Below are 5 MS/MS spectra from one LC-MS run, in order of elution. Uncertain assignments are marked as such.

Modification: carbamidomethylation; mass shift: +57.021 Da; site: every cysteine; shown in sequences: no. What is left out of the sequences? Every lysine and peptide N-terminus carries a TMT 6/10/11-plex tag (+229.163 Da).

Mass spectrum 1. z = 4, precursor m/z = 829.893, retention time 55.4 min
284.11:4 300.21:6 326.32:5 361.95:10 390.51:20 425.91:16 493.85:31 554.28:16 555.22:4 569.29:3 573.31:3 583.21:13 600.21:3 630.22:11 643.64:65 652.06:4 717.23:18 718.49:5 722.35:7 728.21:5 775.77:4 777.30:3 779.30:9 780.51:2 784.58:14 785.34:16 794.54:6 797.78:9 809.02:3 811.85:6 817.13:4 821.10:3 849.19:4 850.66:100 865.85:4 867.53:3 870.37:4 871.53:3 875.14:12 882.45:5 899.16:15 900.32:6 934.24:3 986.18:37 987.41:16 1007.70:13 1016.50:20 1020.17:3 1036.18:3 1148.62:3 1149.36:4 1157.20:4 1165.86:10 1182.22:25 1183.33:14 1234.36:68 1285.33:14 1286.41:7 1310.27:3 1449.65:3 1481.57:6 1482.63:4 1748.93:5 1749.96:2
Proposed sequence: GPP(ox)GPAGAP(ox)GPQGFQGNPGEP(ox)GEP(ox)GVSGPM(ox)GPR
Assignment confidence: 35%
Peak assignments:
284.11 4 unknown
300.21 6 unknown
326.32 5 unknown
361.95 10 b6++
390.51 20 unknown
425.91 16 b8++
493.85 31 y10++
554.28 16 b4
555.22 4 unknown
569.29 3 unknown
573.31 3 y5
583.21 13 unknown
600.21 3 unknown
630.22 11 y6
643.64 65 y13++
652.06 4 unknown
717.23 18 y7
718.49 5 unknown
722.35 7 b6
728.21 5 unknown
775.77 4 y16-H2O++
777.30 3 unknown
779.30 9 b7
780.51 2 unknown
784.58 14 unknown
785.34 16 y16++
794.54 6 unknown
797.78 9 unknown
809.02 3 b16-H2O++
811.85 6 unknown
817.13 4 unknown
821.10 3 unknown
849.19 4 unknown
850.66 100 b8
865.85 4 b17-H2O++
867.53 3 unknown
870.37 4 y18++
871.53 3 unknown
875.14 12 b17++
882.45 5 unknown
899.16 15 unknown
900.32 6 unknown
934.24 3 y19++
986.18 37 y10
987.41 16 unknown
1007.70 13 y20++ or b20-H2O++
1016.50 20 b20++
1020.17 3 unknown
1036.18 3 unknown
1148.62 3 unknown
1149.36 4 unknown
1157.20 4 unknown
1165.86 10 b23++
1182.22 25 unknown
1183.33 14 unknown
1234.36 68 y25++
1285.33 14 y13
1286.41 7 y13 isotope
1310.27 3 unknown
1449.65 3 b14
1481.57 6 unknown
1482.63 4 unknown
1748.93 5 b17
1749.96 2 b17 isotope

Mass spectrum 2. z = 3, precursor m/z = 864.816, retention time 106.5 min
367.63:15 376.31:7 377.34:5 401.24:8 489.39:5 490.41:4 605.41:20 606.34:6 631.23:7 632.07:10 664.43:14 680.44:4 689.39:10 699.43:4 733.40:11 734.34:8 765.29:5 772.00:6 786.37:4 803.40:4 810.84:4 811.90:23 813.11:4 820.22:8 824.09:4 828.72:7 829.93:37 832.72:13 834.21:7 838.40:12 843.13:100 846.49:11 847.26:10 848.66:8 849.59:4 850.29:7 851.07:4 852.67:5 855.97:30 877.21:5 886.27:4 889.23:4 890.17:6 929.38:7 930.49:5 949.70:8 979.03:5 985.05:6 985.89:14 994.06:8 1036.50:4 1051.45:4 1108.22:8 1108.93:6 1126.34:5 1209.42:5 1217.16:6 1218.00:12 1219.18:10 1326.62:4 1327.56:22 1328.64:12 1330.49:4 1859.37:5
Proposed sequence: FLDQSGPPSGDVNSLDKK with an M+1 precursor
Assignment confidence: 99%
Monoisotopic mass: 2590.4211 Da
Species: Homo sapiens
Stretches of unproven order: Q4-S5, G6-G10, V12-L15, D16-K17
Peak assignments:
367.63 15 y2++ or b4++
376.31 7 y1
377.34 5 unknown
401.24 8 unknown
489.39 5 unknown
490.41 4 unknown
605.41 20 b3
606.34 6 b3 isotope
631.23 7 unknown
632.07 10 unknown
664.43 14 unknown
680.44 4 unknown
689.39 10 y8++
699.43 4 unknown
733.40 11 y2 or b4
734.34 8 unknown
765.29 5 unknown
772.00 6 unknown
786.37 4 unknown
803.40 4 b5-NH3
810.84 4 unknown
811.90 23 unknown
813.11 4 unknown
820.22 8 b5
824.09 4 unknown
828.72 7 unknown
829.93 37 unknown
832.72 13 unknown
834.21 7 unknown
838.40 12 unknown
843.13 100 unknown
846.49 11 unknown
847.26 10 unknown
848.66 8 y3
849.59 4 y3 isotope
850.29 7 unknown
851.07 4 unknown
852.67 5 unknown
855.97 30 unknown
877.21 5 unknown
886.27 4 unknown
889.23 4 unknown
890.17 6 unknown
929.38 7 unknown
930.49 5 unknown
949.70 8 unknown
979.03 5 unknown
985.05 6 y15-H2O++
985.89 14 unknown
994.06 8 y15++
1036.50 4 unknown
1051.45 4 y16++
1108.22 8 y17++
1108.93 6 unknown
1126.34 5 unknown
1209.42 5 unknown
1217.16 6 unknown
1218.00 12 unknown
1219.18 10 unknown
1326.62 4 unknown
1327.56 22 unknown
1328.64 12 unknown
1330.49 4 b11
1859.37 5 unknown

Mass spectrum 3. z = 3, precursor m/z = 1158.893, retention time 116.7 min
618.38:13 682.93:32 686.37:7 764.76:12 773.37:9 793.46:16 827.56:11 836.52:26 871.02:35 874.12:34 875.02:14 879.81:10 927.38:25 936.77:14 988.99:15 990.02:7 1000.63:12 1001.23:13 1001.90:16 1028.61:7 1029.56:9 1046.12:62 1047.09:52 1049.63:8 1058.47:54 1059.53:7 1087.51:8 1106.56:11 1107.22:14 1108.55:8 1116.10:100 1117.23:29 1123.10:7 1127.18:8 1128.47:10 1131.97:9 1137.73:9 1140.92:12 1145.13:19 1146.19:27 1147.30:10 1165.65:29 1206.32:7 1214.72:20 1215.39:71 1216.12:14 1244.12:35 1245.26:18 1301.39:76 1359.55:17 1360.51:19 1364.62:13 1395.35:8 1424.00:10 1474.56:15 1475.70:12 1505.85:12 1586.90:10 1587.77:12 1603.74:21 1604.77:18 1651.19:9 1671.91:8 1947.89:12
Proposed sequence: KQVYEEEYGSSLEDDVVGDTSGYYQR
Assignment confidence: 99%
Monoisotopic mass: 3473.6516 Da
Species: Homo sapiens
Stretches of unproven order: K1-E6, Y8-S10, L12-E13, T20-S21, Q25-R26
Peak assignments:
618.38 13 b6++
682.93 32 b7++
686.37 7 y5
764.76 12 unknown
773.37 9 unknown
793.46 16 unknown
827.56 11 unknown
836.52 26 b10++
871.02 35 unknown
874.12 34 y7
875.02 14 y7 isotope
879.81 10 b11++
927.38 25 unknown
936.77 14 y17-H2O++ or b12++
988.99 15 y8
990.02 7 y8 isotope
1000.63 12 unknown
1001.23 13 b13++
1001.90 16 unknown
1028.61 7 unknown
1029.56 9 unknown
1046.12 62 y9
1047.09 52 y9 isotope
1049.63 8 unknown
1058.47 54 b14++
1059.53 7 unknown
1087.51 8 unknown
1106.56 11 unknown
1107.22 14 unknown
1108.55 8 unknown
1116.10 100 b15++
1117.23 29 unknown
1123.10 7 unknown
1127.18 8 y10-H2O
1128.47 10 unknown
1131.97 9 unknown
1137.73 9 unknown
1140.92 12 unknown
1145.13 19 y10
1146.19 27 unknown
1147.30 10 unknown
1165.65 29 b16++
1206.32 7 unknown
1214.72 20 unknown
1215.39 71 b17++
1216.12 14 unknown
1244.12 35 unknown
1245.26 18 unknown
1301.39 76 b19++
1359.55 17 y12
1360.51 19 unknown
1364.62 13 b7
1395.35 8 b21++
1424.00 10 b22++
1474.56 15 y13
1475.70 12 y13 isotope
1505.85 12 unknown
1586.90 10 b24++
1587.77 12 unknown
1603.74 21 unknown
1604.77 18 unknown
1651.19 9 unknown
1671.91 8 unknown
1947.89 12 unknown

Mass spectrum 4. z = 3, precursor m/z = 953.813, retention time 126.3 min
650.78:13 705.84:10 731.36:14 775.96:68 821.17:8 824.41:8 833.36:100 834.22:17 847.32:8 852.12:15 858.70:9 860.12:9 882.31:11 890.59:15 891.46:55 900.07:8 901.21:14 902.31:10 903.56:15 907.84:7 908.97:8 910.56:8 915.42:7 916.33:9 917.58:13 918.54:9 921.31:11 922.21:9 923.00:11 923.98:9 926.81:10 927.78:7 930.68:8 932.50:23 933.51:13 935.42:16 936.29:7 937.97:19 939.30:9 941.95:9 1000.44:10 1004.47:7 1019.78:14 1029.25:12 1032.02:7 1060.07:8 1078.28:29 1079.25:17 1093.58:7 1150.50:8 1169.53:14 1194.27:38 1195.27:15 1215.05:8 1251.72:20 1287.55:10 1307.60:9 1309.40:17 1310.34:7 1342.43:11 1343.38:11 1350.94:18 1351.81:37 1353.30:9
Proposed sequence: QMAYENLN(deam)DKDQELGEYLAR
Assignment confidence: 85%
Other candidates: QMAYEN(deam)LNDKDQELGEYLAR, 10%
The doubt is over which residue is modified.
Monoisotopic mass: 2858.4162 Da
Species: Homo sapiens
Stretches of unproven order: M2-A3, Y4-E5, N6-N8, K10-D11, Q12-E13, L14-E16, Y17-L18, A19-R20
Peak assignments (best match):
650.78 13 unknown
705.84 10 unknown
731.36 14 unknown
775.96 68 y11++
821.17 8 y7
824.41 8 unknown
833.36 100 y12++
834.22 17 unknown
847.32 8 unknown
852.12 15 b5
858.70 9 unknown
860.12 9 unknown
882.31 11 unknown
890.59 15 unknown
891.46 55 b11++
900.07 8 unknown
901.21 14 unknown
902.31 10 unknown
903.56 15 unknown
907.84 7 unknown
908.97 8 unknown
910.56 8 unknown
915.42 7 unknown
916.33 9 unknown
917.58 13 unknown
918.54 9 unknown
921.31 11 unknown
922.21 9 unknown
923.00 11 unknown
923.98 9 unknown
926.81 10 unknown
927.78 7 unknown
930.68 8 unknown
932.50 23 unknown
933.51 13 unknown
935.42 16 unknown
936.29 7 unknown
937.97 19 unknown
939.30 9 unknown
941.95 9 unknown
1000.44 10 unknown
1004.47 7 y15++
1019.78 14 b13++
1029.25 12 unknown
1032.02 7 unknown
1060.07 8 unknown
1078.28 29 y9
1079.25 17 unknown
1093.58 7 unknown
1150.50 8 y17++
1169.53 14 b16++
1194.27 38 b8
1195.27 15 b8 isotope
1215.05 8 unknown
1251.72 20 y19++
1287.55 10 unknown
1307.60 9 b18++
1309.40 17 b9
1310.34 7 b9 isotope
1342.43 11 unknown
1343.38 11 unknown
1350.94 18 unknown
1351.81 37 unknown
1353.30 9 unknown

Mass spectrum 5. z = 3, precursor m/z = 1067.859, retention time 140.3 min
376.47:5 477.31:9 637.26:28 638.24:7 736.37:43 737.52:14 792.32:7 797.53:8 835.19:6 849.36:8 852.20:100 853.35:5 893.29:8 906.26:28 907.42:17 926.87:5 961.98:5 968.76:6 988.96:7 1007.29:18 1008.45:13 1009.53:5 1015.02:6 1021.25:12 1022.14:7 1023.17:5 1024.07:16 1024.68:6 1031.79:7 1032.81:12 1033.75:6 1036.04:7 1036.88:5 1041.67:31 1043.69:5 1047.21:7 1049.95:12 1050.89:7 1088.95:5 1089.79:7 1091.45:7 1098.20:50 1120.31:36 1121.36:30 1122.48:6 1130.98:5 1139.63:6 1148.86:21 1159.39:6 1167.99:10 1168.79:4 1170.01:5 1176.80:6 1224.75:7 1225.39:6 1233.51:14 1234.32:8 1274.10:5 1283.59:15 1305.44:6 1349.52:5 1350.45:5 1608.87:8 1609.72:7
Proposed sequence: TGPCFTQVNN(deam)QMCQGQLTGIVCTK
Assignment confidence: 40%
Other candidates: TGPCFTQ(deam)VNNQMCQGQLTGIVCTK, 35%; TGPCFTQVN(deam)NQMCQGQLTGIVCTK, 15%
The doubt is over which residue is modified.
Species: Homo sapiens
Peak assignments (best match):
376.47 5 unknown
477.31 9 y2
637.26 28 y3
638.24 7 y3 isotope
736.37 43 y4
737.52 14 y4 isotope
792.32 7 b5
797.53 8 y12++
835.19 6 unknown
849.36 8 y5
852.20 100 unknown
853.35 5 unknown
893.29 8 b6
906.26 28 y6
907.42 17 y6 isotope
926.87 5 y14++
961.98 5 unknown
968.76 6 unknown
988.96 7 unknown
1007.29 18 y7
1008.45 13 y7 isotope
1009.53 5 unknown
1015.02 6 unknown
1021.25 12 b7
1022.14 7 b7 isotope
1023.17 5 unknown
1024.07 16 unknown
1024.68 6 unknown
1031.79 7 unknown
1032.81 12 unknown
1033.75 6 unknown
1036.04 7 unknown
1036.88 5 unknown
1041.67 31 y16++ or b16++
1043.69 5 unknown
1047.21 7 unknown
1049.95 12 unknown
1050.89 7 unknown
1088.95 5 b17-H2O++
1089.79 7 unknown
1091.45 7 unknown
1098.20 50 b17++
1120.31 36 y8 or b8
1121.36 30 unknown
1122.48 6 unknown
1130.98 5 unknown
1139.63 6 unknown
1148.86 21 b18++
1159.39 6 unknown
1167.99 10 b19-H2O++
1168.79 4 unknown
1170.01 5 unknown
1176.80 6 b19++
1224.75 7 unknown
1225.39 6 unknown
1233.51 14 b20++
1234.32 8 unknown
1274.10 5 unknown
1283.59 15 b21++
1305.44 6 y10
1349.52 5 b10
1350.45 5 unknown
1608.87 8 unknown
1609.72 7 unknown

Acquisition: Sample from Homo sapiens. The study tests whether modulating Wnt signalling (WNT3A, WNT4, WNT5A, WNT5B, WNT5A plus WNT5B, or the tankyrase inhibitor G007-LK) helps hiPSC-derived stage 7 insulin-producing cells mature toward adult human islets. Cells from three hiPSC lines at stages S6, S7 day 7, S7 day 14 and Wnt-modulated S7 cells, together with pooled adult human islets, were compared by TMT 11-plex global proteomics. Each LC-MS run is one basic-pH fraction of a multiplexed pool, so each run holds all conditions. Protease: trypsin. Acquired on Orbitrap Fusion with CID. Expect fragment mass errors of up to 0.5 m/z.